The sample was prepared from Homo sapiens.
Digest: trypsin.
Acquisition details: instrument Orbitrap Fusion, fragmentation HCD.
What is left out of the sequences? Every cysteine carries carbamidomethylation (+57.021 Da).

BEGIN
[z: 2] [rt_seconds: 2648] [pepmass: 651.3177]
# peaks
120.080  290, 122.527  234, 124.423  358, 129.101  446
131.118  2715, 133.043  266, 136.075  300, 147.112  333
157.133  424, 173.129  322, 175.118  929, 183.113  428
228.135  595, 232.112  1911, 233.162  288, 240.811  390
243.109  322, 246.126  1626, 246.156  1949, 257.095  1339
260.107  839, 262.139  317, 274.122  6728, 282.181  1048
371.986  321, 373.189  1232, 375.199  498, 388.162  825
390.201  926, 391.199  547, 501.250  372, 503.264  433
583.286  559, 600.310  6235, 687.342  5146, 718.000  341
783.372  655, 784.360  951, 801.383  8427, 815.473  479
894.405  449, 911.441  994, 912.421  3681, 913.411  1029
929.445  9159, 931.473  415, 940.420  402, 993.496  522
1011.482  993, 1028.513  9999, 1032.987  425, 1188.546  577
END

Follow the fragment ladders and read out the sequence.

Precursor: m/z 651.3177; charge: 2+; neutral mass: 1300.621 Da.

Start at 19.018 (water plus a proton) and follow the y series from the C-terminus:
y1 175.118: +156.100 = R
y2 246.156: +71.038 = A
y3 375.199: +129.043 = E
y5 600.310: +225.111 = a gap consistent with P + Q
y6 687.342: +87.032 = S
y7 801.383: +114.041 = N
y8 929.445: +128.062 = Q
y9 1028.513: +99.068 = V
y10 1188.546: +160.033 = C(+57.02)
Remainder from the last y ion to MH+: 113.08 = L/I

b series, reading in from the N-terminus, initial value a proton (1.007):
b2 274.122: +273.115 = a gap consistent with C(+57.02) + L/I, or S + W
b3 373.189: +99.067 = V
b4 501.250: +128.061 = Q

Sequence with mass gaps: LCVQNS{225.111}EAR. L stands for leucine or isoleucine, which have the same mass.

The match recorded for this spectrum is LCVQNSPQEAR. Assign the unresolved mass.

PQ accounts for the 225.111 gap (calc. 225.111).
The peptide's calculated mass is 1300.619 Da.

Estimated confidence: secure, 99%
Fragment assignments: {"imm C(cam)": 133.043, "y1": 175.118, "int. VQ": 228.135, "int. CV-CO": 232.112, "int. QN": 243.109, "a2": 246.126, "y2": 246.156, "int. CV": 260.107, "b2": 274.122, "b3": 373.189, "y3": 375.199, "int. CVQ": 388.162, "b4": 501.250, "y5-NH3": 583.286, "y5": 600.310, "y6": 687.342, "y7-H2O": 783.372, "y7-NH3": 784.360, "y7": 801.383, "y8-H2O": 911.441, "y8-NH3": 912.421, "y8": 929.445, "y9-NH3": 1011.482, "y9": 1028.513, "y10": 1188.546}